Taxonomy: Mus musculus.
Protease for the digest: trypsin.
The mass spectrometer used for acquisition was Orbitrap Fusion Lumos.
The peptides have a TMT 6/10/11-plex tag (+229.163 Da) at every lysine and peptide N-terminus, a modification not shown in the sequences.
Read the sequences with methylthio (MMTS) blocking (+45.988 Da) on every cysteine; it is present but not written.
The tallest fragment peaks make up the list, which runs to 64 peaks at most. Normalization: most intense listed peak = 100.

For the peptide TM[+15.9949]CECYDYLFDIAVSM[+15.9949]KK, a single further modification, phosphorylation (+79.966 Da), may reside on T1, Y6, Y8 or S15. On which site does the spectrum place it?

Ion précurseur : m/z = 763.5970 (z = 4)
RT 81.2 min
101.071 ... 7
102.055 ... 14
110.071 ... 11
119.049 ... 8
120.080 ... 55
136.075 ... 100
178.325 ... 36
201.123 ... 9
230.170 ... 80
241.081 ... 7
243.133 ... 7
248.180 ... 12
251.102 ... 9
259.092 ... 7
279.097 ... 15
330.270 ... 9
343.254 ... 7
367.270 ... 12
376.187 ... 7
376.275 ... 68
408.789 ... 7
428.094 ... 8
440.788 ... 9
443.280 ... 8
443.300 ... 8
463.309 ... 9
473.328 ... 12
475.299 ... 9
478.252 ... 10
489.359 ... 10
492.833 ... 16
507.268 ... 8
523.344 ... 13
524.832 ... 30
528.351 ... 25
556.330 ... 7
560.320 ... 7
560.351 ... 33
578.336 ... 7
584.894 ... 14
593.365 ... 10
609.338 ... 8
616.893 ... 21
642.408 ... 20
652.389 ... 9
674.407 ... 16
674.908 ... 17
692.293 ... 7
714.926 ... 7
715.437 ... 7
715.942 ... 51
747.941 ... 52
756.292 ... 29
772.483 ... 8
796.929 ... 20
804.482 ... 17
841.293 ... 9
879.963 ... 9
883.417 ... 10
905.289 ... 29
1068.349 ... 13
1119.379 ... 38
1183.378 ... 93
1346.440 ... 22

The modification sits at S15, so the peptide is TM[+15.9949]CECYDYLFDIAVS[+79.9663]M[+15.9949]KK. S15 fits y6++ at 609.338, y9++ at 796.929 and b8 at 1346.440; the alternative, Y8, fails to. Ion evidence (y9++ at 796.929, b7 at 1183.378 and b8 at 1346.440) fits S15, not Y6. S15 fits b4 at 756.292, b5 at 905.289 and b7 at 1183.378; the alternative, T1, fails to.

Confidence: 99%
Fragment ions: 102.055 -> immonium E, 120.080 -> immonium F, 136.075 -> immonium Y, 230.170 -> cleaved tag, 251.102 -> internal YD-CO, 279.097 -> internal YD, 367.270 -> y2++, 376.187 -> internal LFD, 376.275 -> y1, 408.789 -> y3-CH4SO++, 428.094 -> internal CYD, 440.788 -> y3++, 475.299 -> y4-H3PO4++, 478.252 -> b2, 524.832 -> y5-H3PO4++, 560.351 -> y6-H3PO4++, 609.338 -> y6++, 616.893 -> y7-H3PO4++, 674.407 -> y8-H3PO4++, 674.908 -> y8-H3PO4++ 13C, 692.293 -> b4-CH4SO, 747.941 -> y9-H3PO4++, 756.292 -> b4, 796.929 -> y9++, 804.482 -> y10-H3PO4++, 841.293 -> b5-CH4SO, 905.289 -> b5, 1068.349 -> b6, 1119.379 -> b7-CH4SO, 1183.378 -> b7, 1346.440 -> b8